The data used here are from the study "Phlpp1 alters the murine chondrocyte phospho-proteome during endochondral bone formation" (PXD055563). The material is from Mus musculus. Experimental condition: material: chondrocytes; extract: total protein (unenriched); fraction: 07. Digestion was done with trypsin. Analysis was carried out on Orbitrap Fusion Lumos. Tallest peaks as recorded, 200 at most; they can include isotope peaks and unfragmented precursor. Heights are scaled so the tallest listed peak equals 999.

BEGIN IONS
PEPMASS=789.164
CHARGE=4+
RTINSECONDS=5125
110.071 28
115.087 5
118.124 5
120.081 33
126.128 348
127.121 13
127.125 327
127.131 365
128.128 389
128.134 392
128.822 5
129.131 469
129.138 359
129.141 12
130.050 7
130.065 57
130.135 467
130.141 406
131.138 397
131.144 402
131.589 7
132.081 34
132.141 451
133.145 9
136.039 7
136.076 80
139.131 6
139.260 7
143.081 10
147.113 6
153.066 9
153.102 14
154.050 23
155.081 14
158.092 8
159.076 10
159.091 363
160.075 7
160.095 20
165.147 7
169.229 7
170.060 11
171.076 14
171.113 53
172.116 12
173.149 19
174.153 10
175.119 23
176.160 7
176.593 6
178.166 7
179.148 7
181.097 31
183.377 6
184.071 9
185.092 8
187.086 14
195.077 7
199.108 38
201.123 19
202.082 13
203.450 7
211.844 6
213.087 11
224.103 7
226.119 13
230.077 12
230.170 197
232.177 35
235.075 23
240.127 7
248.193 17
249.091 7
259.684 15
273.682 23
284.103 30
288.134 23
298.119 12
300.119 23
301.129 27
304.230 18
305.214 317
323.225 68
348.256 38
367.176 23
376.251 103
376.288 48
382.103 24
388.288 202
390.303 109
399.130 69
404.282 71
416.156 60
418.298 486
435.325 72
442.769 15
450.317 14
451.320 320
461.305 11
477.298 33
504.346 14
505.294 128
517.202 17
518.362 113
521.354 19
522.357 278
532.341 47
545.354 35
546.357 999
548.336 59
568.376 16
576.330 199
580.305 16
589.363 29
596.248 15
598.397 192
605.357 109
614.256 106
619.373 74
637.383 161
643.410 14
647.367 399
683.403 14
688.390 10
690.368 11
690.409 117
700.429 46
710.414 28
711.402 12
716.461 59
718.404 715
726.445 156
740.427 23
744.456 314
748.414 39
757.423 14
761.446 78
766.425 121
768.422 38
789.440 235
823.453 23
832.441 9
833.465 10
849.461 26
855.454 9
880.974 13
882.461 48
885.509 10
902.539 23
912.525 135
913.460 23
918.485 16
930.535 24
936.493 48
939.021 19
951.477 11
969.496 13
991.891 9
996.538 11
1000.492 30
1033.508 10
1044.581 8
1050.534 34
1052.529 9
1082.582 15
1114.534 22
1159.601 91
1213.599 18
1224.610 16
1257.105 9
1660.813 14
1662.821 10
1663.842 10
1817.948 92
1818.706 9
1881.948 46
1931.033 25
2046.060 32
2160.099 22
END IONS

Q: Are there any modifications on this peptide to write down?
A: Yes: a TMTpro tag on the N-terminus, a TMTpro tag on K11, oxidation on M15 and a TMTpro tag on K19.

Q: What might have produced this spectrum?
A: [TMTpro]-LQPTWNDLGDK[TMTpro]YNSM[Oxidation]EDAK[TMTpro] (confidence 99%)

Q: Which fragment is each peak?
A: 451.320 (y1 +K[TMTpro]) | 522.357 (y2 +A) | 637.383 (y3 +D) | 766.425 (y4 +E) | 913.460 (y5 +M[Oxidation]) | 1000.492 (y6 +S) | 1114.534 (y7 +N) | 855.454 (y9++ +K[TMTpro]Y) | 1881.948 (y11 +GD) | 418.298 (b1 +[TMTpro]-L) | 546.357 (b2 +Q) | 643.410 (b3 +P) | 744.456 (b4 +T) | 930.535 (b5 +W) | 1044.581 (b6 +N) | 1159.601 (b7 +D) | 939.021 (b11++) | 504.346 (y2-H2O) | 619.373 (y3-H2O) | 748.414 (y4-H2O) | 849.461 (y5-CH4SO) | 936.493 (y6-CH4SO) | 1050.534 (y7-CH4SO) | 1213.599 (y8-CH4SO) | 823.453 (y9-CH4SO++) | 1817.948 (y11-CH4SO) | 1931.033 (y12-CH4SO) | 2046.060 (y13-CH4SO) | 2160.099 (y14-CH4SO) | 726.445 (b4-H2O) | 912.525 (b5-H2O) | 390.303 (a1) | 518.362 (a2) | 716.461 (a4) | 902.539 (a5) | 171.113 (int(LG)) | 181.097 (int(PT-H2O)) | 184.071 (int(NS-H2O)) | 199.108 (int(PT)) | 202.082 (int(NS)) | 226.119 (int(QP)) | 230.077 (int(ND)) | 235.075 (int(SM[Oxidation])) | 288.134 (int(TW)) | 301.129 (int(WN)) | 416.156 (int(WND)) | 517.202 (int(TWND)) | 548.336 (int(DK[TMTpro])) | 605.357 (int(GDK[TMTpro])) | 614.256 (int(PTWND)) | 710.414 (int(K[TMTpro]YN)) | 711.402 (int(DK[TMTpro]Y)) | 768.422 (int(GDK[TMTpro]Y)) | 136.076 (imm(Y)) | 159.091 (imm(W)) | 305.214 (cleaved tag) | 126.128 (reporter) | 127.121 (reporter) | 127.125 (reporter) | 127.131 (reporter) | 128.128 (reporter) | 128.134 (reporter) | 129.131 (reporter) | 129.138 (reporter) | 129.141 (reporter) | 130.135 (reporter) | 130.141 (reporter) | 131.138 (reporter) | 131.144 (reporter) | 132.141 (reporter) | 133.145 (reporter) | 160.095 (imm(W) M+1) | 172.116 (int(LG) M+1)

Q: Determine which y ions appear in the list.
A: y1, y2, y3, y4, y5, y6, y7, y9 and y11.